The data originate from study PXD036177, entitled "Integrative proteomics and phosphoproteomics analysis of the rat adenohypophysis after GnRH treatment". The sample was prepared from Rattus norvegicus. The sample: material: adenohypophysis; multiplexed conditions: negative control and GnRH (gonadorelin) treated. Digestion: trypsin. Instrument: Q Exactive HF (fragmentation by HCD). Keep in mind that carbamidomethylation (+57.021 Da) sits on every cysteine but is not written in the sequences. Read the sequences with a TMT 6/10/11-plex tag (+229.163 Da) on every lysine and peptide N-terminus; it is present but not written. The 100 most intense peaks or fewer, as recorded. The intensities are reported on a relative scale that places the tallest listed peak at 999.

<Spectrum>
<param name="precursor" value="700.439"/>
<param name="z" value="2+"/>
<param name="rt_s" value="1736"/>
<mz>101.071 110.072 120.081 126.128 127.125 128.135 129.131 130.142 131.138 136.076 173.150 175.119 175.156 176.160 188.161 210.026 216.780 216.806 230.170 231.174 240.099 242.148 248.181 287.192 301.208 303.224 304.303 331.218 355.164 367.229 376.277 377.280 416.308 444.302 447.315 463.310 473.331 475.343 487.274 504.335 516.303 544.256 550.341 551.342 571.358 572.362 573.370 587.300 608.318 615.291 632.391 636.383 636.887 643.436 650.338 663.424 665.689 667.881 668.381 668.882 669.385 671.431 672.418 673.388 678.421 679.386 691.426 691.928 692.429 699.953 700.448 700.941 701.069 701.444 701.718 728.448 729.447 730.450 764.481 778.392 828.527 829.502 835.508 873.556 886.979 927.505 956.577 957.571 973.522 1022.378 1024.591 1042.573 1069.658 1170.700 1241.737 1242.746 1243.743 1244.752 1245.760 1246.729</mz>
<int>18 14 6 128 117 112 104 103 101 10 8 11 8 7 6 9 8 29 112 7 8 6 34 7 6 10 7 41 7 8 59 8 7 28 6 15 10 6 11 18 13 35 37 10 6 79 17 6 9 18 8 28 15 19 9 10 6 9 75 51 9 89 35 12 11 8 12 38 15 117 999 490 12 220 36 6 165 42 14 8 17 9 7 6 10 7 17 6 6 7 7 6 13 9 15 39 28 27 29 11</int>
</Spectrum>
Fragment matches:
- 101.071: imm Q
- 126.128: reporter
- 127.125: reporter
- 128.135: reporter
- 129.131: reporter
- 130.142: reporter
- 131.138: reporter
- 230.170: cleaved tag
- 231.174: cleaved tag isotope
- 303.224: a1
- 331.218: b1
- 376.277: y1
- 377.280: y1 isotope
- 416.308: a2
- 444.302: b2
- 504.335: y2
- 572.362: b3
- 573.370: b3 isotope
- 632.391: y3
- 643.436: a4
- 671.431: b4
- 691.426: prec-H2O^2+
- 691.928: prec-NH3^2+
- 692.429: prec-NH3^2+ isotope
- 729.447: y4
- 730.450: y4 isotope
- 956.577: y6
- 1024.591: b7
- 1069.658: y7
Peptide: TIQVPQQK
Reliability: 99%
Runners-up: none found
Theoretical neutral mass: 1398.8600 Da; Backbone bonds with an ion: 7 of 7; Protein: Polymerase delta-interacting protein 3 (Poldip3, A6HT84); Measured neutral mass: 1398.863 Da